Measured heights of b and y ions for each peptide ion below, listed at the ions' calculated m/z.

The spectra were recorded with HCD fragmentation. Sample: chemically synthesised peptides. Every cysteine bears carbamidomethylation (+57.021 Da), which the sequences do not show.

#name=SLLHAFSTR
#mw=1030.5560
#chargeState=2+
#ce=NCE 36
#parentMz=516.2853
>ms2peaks
175.119  130 y1
201.123  320 b2
276.167  30 y2
314.207  20 b3
359.685  740 y6²⁺
363.199  80 y3
416.227  100 y7²⁺
451.266  60 b4
472.769  10 y8²⁺
510.267  390 y4
522.303  30 b5
581.304  1000 y5
718.363  580 y6
831.447  210 y7
//

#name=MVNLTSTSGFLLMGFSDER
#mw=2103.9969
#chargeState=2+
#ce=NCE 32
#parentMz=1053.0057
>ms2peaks
175.119  210 y1
231.116  320 b2
304.162  670 y2
345.159  890 b3
419.188  90 y3
458.243  130 b4
506.221  120 y4
559.291  170 b5
646.323  60 b6
710.310  590 y6
841.351  640 y7
954.435  550 y8
1067.519  450 y9
1214.587  190 y10
1271.609  770 y11
1358.641  710 y12
1459.689  510 y13
1546.721  1000 y14
1647.768  860 y15
//

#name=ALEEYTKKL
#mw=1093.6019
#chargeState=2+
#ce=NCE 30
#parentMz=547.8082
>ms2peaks
132.102  80 y1
185.128  940 b2
260.197  270 y2
314.171  190 b3
388.292  120 y3
391.226  20 y6²⁺
443.214  110 b4
455.748  520 y7²⁺
482.261  50 b8²⁺
489.340  150 y4
512.290  480 y8²⁺
606.277  40 b5
652.403  320 y5
781.445  520 y6
910.488  1000 y7
963.515  60 b8
1023.572  50 y8
//

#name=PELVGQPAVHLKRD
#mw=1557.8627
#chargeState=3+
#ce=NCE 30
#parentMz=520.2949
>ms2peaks
134.045  407 y1
227.103  1000 b2
290.146  68 y2
334.696  186 y5²⁺
340.187  475 b3
384.230  68 y6²⁺
418.241  119 y3
439.255  119 b4
468.275  780 y8²⁺
496.277  17 b5
514.780  34 b10²⁺
531.325  169 y4
532.304  68 y9²⁺
560.815  746 y10²⁺
610.349  796 y11²⁺
624.335  254 b6
666.891  881 y12²⁺
668.384  441 y5
731.412  458 y13²⁺
767.452  119 y6
792.425  51 b8
838.489  68 y7
935.542  559 y8
1120.622  102 y10
1219.691  17 y11
//

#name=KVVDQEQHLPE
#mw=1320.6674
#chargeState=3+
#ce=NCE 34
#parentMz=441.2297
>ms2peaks
148.060  450 y1
228.171  160 b2
245.113  1000 y2
285.666  10 b5²⁺
327.239  280 b3
350.187  20 b6²⁺
358.197  80 y3
442.266  400 b4
482.746  860 b8²⁺
495.256  40 y4
539.288  160 b9²⁺
570.325  130 b5
623.315  40 y5
699.367  60 b6
752.357  30 y6
827.426  290 b7
964.485  110 b8
//

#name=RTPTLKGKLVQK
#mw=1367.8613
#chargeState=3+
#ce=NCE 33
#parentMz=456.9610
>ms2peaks
147.113  760 y1
178.108  10 b3²⁺
228.632  20 b4²⁺
275.171  240 y2
308.213  30 y5²⁺
336.724  130 y6²⁺
374.240  200 y3
377.732  130 b7²⁺
400.771  230 y7²⁺
441.780  330 b8²⁺
456.257  1000 b4
487.324  260 y4
498.322  340 b9²⁺
547.856  440 b10²⁺
556.364  130 y10²⁺
569.341  850 b5
606.887  10 y11²⁺
611.885  240 b11²⁺
615.419  90 y5
672.440  740 y6
697.436  230 b6
754.457  70 b7
800.535  230 y7
882.552  60 b8
913.619  30 y8
995.636  20 b9
//

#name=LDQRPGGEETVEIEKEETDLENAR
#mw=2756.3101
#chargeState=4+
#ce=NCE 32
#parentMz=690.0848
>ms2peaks
175.119  120 y1
229.118  470 b2
246.156  70 y2
257.143  30 b4²⁺
357.177  50 b3
360.199  360 y3
409.704  20 y7²⁺
427.212  130 b8²⁺
489.242  530 y4
491.733  200 b9²⁺
513.278  280 b4
542.257  320 b10²⁺
591.791  70 b11²⁺
602.326  680 y5
602.794  550 y10²⁺
647.313  30 b17³⁺
656.312  90 b12²⁺
667.315  330 y11²⁺
717.353  380 y6
723.857  470 y12²⁺
724.374  410 b7
749.020  40 y20³⁺
788.378  1000 y13²⁺
801.054  90 y21³⁺
818.400  460 y7
837.913  420 y14²⁺
838.061  240 b22³⁺
843.740  520 y22³⁺
853.416  300 b8
882.083  510 y23³⁺
888.437  280 y15²⁺
905.945  50 b16²⁺
947.443  490 y8
952.958  70 y16²⁺
982.459  320 b9
1074.501  40 y19²⁺
1076.485  720 y9
1078.503  230 b19²⁺
1083.506  340 b10
1123.027  50 y20²⁺
1182.575  70 b11
1204.580  270 y10
1311.618  90 b12
1333.623  140 y11
1424.702  30 b13
1446.707  40 y12
1553.744  20 b14
//

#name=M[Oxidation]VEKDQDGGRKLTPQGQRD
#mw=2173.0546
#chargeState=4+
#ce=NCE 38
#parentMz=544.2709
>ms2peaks
134.045  90 y1
247.111  60 b2
290.146  40 y2
302.146  20 y5²⁺
310.141  10 b5²⁺
350.672  560 y6²⁺
376.154  40 b3
401.196  40 y7²⁺
418.204  60 y3
438.241  110 y12³⁺
475.226  1000 y4
504.249  80 b4
566.756  30 b10²⁺
567.286  20 b15³⁺
599.836  30 y10²⁺
603.284  480 y5
619.276  180 b5
630.804  30 b11²⁺
656.858  440 y12²⁺
700.337  760 y6
714.371  250 y13²⁺
737.870  40 b13²⁺
778.400  120 y14²⁺
786.396  60 b14²⁺
801.385  60 y7
835.914  140 y15²⁺
850.425  30 b15²⁺
862.361  30 b7
1042.564  20 y9
//